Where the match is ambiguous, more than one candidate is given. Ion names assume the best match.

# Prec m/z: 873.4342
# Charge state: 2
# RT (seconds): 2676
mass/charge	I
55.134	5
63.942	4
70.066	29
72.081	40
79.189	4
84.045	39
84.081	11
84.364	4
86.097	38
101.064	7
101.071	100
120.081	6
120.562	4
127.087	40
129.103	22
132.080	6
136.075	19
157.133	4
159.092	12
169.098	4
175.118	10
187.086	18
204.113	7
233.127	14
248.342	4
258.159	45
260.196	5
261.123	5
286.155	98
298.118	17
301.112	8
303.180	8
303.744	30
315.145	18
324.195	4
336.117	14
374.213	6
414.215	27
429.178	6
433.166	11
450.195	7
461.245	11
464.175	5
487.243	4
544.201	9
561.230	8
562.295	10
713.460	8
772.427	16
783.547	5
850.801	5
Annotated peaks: 175.118 y1 +R; 303.180 y2 +Q; 374.213 y3 +A; 461.245 y4 +S; 562.295 y5 +T; 772.427 y7 +PI; 286.155 b2 +VW; 414.215 b3 +Q; 258.159 a2; 233.127 int PY-CO; 261.123 int PY; 301.112 int GDQ; 315.145 int WQ; 336.117 int YGD; 464.175 int YGDQ; 561.230 int PYGDQ; 70.066 immonium P; 72.081 immonium V; 84.045 immonium Q-NH3; 86.097 immonium L/I; 101.071 immonium Q; 136.075 immonium Y; 159.092 immonium W
Match: VWQPYGDQPITSAQR - high
Elemental formula: C78H116N22O24
Monoisotopic mass: 1744.8533 Da
Mass error: +0.3 ppm
Bond coverage: 8 of 14
From protein: Involved in glycosylation of proteins and lipid IVA (ArnT) (R53137_KAKDMLNK_00014, A0ABM9ML58)
Species: Fructobacillus tropaeoli
Observed mass: 1744.854 Da
Order taken from the database: V1-W2, P4-Q8, P9-I10

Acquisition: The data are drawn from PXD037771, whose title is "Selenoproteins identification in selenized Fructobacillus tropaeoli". Sampled organism(s): Fructobacillus tropaeoli. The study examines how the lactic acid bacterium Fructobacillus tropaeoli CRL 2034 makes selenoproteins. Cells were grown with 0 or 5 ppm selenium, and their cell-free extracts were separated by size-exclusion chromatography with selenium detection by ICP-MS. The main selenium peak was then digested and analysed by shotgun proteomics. Sample conditions: strain: CRL 2034; material: cell-free extract; medium: MRSf; time: 24 h growth; extract: size-exclusion chromatography selenium peak fraction, trypsin digest. Proteins were digested with trypsin. The instrument was Q Exactive HF, and the fragmentation method was HCD.